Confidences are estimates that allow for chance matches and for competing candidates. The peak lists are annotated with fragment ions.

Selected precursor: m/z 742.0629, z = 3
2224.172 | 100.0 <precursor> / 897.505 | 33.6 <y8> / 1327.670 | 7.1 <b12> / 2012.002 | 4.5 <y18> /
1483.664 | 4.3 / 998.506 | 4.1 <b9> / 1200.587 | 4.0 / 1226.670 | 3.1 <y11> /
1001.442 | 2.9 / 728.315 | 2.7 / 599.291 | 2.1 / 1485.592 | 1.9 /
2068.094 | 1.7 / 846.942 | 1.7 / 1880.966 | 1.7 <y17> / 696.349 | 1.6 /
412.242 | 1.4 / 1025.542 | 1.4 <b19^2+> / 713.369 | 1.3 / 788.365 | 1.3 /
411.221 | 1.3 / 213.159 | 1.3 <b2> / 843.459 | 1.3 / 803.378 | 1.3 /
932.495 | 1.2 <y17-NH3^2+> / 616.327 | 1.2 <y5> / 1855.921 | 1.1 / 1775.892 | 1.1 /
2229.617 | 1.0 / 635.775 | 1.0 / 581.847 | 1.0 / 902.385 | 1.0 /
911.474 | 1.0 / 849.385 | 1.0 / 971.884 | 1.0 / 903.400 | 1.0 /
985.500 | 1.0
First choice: VLMATNRPDTLDPALMRPGR
Estimated probability: 90%
PTMs: none
Precursor error: +2.4 ppm
Backbone bonds with an ion: 6 of 19
Source protein: 26S proteasome regulatory subunit 7 (Psmc2, P46471)
Precursor neutral mass: 2223.167 Da

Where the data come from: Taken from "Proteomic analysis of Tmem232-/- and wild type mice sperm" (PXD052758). Derived from Mus musculus. Experimental condition: material: sperm from caudal epididymis; time: 8 weeks old; multiplexed genotypes: Tmem232 knockout and wild type. Digestion of the proteins employed trypsin. MS instrument: timsTOF Pro. Fragments with a clear isotope pattern were recalculated as singly charged ions.